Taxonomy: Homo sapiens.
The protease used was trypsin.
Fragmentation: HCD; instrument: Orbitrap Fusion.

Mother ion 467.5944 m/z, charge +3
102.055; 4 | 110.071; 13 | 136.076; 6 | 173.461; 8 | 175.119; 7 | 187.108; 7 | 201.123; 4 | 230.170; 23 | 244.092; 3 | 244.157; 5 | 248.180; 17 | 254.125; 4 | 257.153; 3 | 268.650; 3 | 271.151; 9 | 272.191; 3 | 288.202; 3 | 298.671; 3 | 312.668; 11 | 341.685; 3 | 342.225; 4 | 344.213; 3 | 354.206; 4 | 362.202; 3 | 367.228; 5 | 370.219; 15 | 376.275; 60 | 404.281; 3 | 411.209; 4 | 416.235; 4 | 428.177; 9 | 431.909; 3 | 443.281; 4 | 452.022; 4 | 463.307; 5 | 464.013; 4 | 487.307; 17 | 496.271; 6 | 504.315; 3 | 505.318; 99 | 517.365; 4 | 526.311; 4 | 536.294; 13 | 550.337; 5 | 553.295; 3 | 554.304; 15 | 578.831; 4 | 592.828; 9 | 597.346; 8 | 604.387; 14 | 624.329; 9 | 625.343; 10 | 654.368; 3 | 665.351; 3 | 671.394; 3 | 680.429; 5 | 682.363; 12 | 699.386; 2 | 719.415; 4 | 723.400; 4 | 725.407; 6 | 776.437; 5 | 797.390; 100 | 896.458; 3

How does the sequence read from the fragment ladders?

The precursor sits at m/z 467.5944 with charge 3+, so the neutral mass is 1399.761 Da.

y ladder as read from the C-terminus, with water plus a proton (19.018) as the base:
y1 376.275: +357.257 = K(+229.16)
y2 505.318: +129.043 = E
y3 604.387: +99.069 = V
y4 719.415: +115.028 = D
y5 776.437: +57.022 = G
Delta (MH+ - last y): 624.33 = a stretch of undetermined residues

Stepping through the b ions from the N-terminus, beginning from a proton (1.007):
b2 271.151: +270.144 = possibly N + R (order not shown)
b3 370.219: +99.068 = V
b5 554.304: +184.085 = possibly P + S (order not shown)
b6 625.343: +71.039 = A
b7 682.363: +57.020 = G
b8 797.390: +115.027 = D
b9 896.458: +99.068 = V
Beyond the last b ion, up to the whole peptide (MH+, less water): 486.30 = possibly E + K(+229.16) (order not shown)

The steps fix [270.144 Da]V[184.085 Da]AGDVEK[TMT6plex], where a mass stands for residues that they leave open.

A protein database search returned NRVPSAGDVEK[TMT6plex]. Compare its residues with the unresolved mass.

NR accounts for the 270.144 gap (calc. 270.144).
PS accounts for the 184.085 gap (calc. 184.085).
Total: 1399.762 Da calculated, 1399.761 Da from the precursor.

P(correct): 0.99
What each peak is: imm E at 102.06, whole tag at 230.17, int(AGD) at 244.09, y2-H2O 2+ at 244.16, b2-NH3 at 254.13, b5-H2O 2+ at 268.65, b2 at 271.15, b7 2+ at 341.69, a3 at 342.23, b3 at 370.22, y1 at 376.28, int(PSAGD) at 428.18, y2-H2O at 487.31, y2 at 505.32, a5 at 526.31, b5-H2O at 536.29, b5 at 554.30, a6 at 597.35, y3 at 604.39, b6 at 625.34, a7 at 654.37, b7 at 682.36, y4 at 719.42, y5 at 776.44, b8 at 797.39, b9 at 896.46